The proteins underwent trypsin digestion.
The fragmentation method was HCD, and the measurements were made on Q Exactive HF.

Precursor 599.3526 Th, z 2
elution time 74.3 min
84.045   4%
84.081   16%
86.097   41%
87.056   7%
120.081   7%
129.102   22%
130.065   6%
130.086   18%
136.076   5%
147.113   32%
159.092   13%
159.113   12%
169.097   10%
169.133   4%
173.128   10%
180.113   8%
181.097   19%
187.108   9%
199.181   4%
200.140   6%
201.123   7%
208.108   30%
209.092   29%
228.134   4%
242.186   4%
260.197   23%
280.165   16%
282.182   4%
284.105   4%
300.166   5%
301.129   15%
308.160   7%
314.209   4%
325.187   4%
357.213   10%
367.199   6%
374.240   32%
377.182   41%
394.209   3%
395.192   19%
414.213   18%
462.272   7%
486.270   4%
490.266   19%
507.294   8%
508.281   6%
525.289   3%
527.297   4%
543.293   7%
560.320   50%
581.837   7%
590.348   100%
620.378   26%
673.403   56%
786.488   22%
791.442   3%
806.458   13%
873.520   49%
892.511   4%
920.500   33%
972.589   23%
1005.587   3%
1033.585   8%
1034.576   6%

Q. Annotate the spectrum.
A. [(147.113, "y1 +K"), (260.197, "y2 +L"), (374.240, "y3 +N"), (560.320, "y4 +W"), (673.403, "y5 +L"), (786.488, "y6 +L"), (873.520, "y7 +S"), (972.589, "y8 +V"), (325.187, "b3 +QPV"), (129.102, "y1-H2O"), (130.086, "y1-NH3"), (242.186, "y2-H2O"), (357.213, "y3-NH3"), (543.293, "y4-NH3"), (208.108, "b2-H2O"), (209.092, "b2-NH3"), (308.160, "b3-NH3"), (394.209, "b4-H2O"), (395.192, "b4-NH3"), (507.294, "b5-H2O"), (508.281, "b5-NH3"), (620.378, "b6-H2O"), (806.458, "b7-H2O"), (920.500, "b8-H2O"), (1033.585, "b9-H2O"), (1034.576, "b9-NH3"), (590.348, "parent-H2O++"), (159.113, "int VS-CO"), (169.097, "int VS-H2O"), (173.128, "int SL-CO"), (187.108, "int VS"), (200.140, "int NL-CO"), (201.123, "int SL"), (228.134, "int NL"), (301.129, "int WN"), (314.209, "int SLL"), (414.213, "int LWN"), (527.297, "int LLWN"), (84.045, "Imm-Q-NH3"), (84.081, "Imm-K-NH3"), (86.097, "Imm-L/I"), (87.056, "Imm-N"), (159.092, "Imm-W")]

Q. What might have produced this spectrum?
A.
* QPVSLLWNLK (confidence 99%)

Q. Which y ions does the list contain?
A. y1, y2, y3, y4, y5, y6, y7 and y8.

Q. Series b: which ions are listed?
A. b3.